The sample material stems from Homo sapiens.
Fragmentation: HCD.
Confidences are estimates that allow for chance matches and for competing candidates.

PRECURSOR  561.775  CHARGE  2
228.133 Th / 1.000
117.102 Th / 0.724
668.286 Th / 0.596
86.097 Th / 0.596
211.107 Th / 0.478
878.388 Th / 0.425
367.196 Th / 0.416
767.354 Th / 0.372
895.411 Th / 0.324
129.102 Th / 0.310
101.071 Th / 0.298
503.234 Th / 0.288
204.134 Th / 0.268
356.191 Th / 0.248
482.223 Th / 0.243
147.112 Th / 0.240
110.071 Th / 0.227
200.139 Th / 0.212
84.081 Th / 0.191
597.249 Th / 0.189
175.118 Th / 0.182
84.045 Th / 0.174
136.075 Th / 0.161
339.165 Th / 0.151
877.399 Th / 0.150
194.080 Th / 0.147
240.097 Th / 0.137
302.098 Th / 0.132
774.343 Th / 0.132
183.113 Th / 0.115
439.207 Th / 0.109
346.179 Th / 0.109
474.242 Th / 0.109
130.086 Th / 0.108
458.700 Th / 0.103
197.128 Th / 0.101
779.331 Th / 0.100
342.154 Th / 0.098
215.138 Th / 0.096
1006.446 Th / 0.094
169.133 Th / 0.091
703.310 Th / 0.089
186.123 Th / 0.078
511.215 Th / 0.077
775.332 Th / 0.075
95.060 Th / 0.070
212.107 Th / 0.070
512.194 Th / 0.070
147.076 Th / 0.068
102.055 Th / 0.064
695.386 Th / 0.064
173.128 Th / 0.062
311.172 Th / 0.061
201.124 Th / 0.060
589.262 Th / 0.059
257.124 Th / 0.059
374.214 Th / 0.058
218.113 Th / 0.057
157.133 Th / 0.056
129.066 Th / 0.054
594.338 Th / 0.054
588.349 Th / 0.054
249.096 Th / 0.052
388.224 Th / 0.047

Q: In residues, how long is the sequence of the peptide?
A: Residue count: 10.

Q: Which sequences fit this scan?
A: VQQVADDYGK, secure

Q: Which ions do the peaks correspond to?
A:
imm Q-NH3: 84.045
imm K-NH3: 84.081
imm Q: 101.071
y1-H2O: 129.102
y1-NH3: 130.086
imm Y: 136.075
y1: 147.112
y2-H2O: 186.123
a2: 200.139
y2: 204.134
b2-NH3: 211.107
b2: 228.133
internal QQ: 257.124
internal ADD: 302.098
b3-NH3: 339.165
b3: 356.191
y3: 367.196
y8-H2O++: 439.207
y4: 482.223
y9-H2O++: 503.234
y5: 597.249
y6: 668.286
y7: 767.354
y8-H2O: 877.399
y8-NH3: 878.388
y8: 895.411
y9-NH3: 1006.446
Probable second peptide in the scan: QHGKVEIIANDQGNR (3+, m/z 560.29): y1 175.118, y3 346.179, y4 474.242, y5 589.262, y6 703.310, y7 774.343